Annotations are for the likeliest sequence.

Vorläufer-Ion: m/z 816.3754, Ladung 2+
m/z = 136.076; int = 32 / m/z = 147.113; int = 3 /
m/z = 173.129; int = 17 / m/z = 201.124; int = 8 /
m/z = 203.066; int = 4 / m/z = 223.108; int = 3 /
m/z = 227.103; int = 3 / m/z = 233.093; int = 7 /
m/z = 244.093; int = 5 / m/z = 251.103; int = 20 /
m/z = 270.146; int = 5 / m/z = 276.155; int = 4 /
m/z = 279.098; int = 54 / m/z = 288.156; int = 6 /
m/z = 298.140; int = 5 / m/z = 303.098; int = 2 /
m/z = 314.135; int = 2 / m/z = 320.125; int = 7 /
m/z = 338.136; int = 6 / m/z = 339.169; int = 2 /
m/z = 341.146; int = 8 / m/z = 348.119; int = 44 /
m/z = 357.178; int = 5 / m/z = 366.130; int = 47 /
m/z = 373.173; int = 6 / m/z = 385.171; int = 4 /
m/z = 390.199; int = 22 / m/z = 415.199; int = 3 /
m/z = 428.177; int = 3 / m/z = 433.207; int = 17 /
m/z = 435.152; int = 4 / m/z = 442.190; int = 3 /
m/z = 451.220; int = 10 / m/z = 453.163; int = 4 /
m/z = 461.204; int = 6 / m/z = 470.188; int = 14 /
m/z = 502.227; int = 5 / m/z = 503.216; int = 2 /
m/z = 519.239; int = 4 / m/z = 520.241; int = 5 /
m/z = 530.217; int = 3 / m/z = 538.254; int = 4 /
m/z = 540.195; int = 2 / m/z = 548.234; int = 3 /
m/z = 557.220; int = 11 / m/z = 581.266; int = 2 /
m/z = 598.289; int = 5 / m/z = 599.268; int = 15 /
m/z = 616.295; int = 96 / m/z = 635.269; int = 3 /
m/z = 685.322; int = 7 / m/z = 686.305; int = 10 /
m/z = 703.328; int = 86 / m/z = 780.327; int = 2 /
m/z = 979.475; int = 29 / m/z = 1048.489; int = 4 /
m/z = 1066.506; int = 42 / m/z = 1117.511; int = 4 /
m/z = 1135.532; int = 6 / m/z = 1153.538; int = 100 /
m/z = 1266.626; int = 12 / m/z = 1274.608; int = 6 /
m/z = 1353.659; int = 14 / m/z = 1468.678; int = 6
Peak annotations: 147.113 [y1 +K], 276.155 [y2 +E], 390.199 [y3 +N], 519.239 [y4 +E], 616.295 [y5 +P], 703.328 [y6 +S], 979.475 [y8 +YI], 1066.506 [y9 +S], 1153.538 [y10 +S], 1266.626 [y11 +I], 1353.659 [y12 +S], 1468.678 [y13 +D], 279.098 [b2 +YD], 366.130 [b3 +S], 373.173 [y3-NH3], 598.289 [y5-H2O], 599.268 [y5-NH3], 685.322 [y6-H2O], 686.305 [y6-NH3], 1048.489 [y9-H2O], 1135.532 [y10-H2O], 348.119 [b3-H2O], 461.204 [b4-H2O], 548.234 [b5-H2O], 635.269 [b6-H2O], 251.103 [a2], 338.136 [a3], 173.129 [internal-SI-CO], 201.124 [internal-SI], 203.066 [internal-DS], 227.103 [internal-PE], 244.093 [internal-EN], 270.146 [internal-SIS-H2O], 288.156 [internal-SIS], 314.135 [internal-SPE], 341.146 [internal-PEN], 428.177 [internal-SPEN], 451.220 [internal-ISSY], 470.188 [internal-PENE], 136.076 [immonium Y]
Assignment: YDSISSYISPENEK 0.99
PTMs: none
Calculated mass: 1630.7362 Da
Precursor mass error: +0.0 ppm
Matched intensity: 87%
Cleavages seen: 12 of 13
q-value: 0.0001
Protein match: Glutamate--cysteine ligase (LOC113492726, A0A7E5VCZ2)
Protein positions: 360-373
Species: Trichoplusia ni
Neutral mass: 1630.736 Da
Order not shown by the fragments: Y7-I8

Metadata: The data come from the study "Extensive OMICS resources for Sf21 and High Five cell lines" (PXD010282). Species in the dataset: Spodoptera frugiperda and Trichoplusia ni. Recorded for this sample: strain: High Five; material: cells; extract: tryptic peptides, high pH reversed-phase prefractionated; method: MaxQuant Andromeda peak list, HCD FTMS. Cleavage enzyme: trypsin. Fragments with a clear isotope pattern were recalculated as singly charged ions.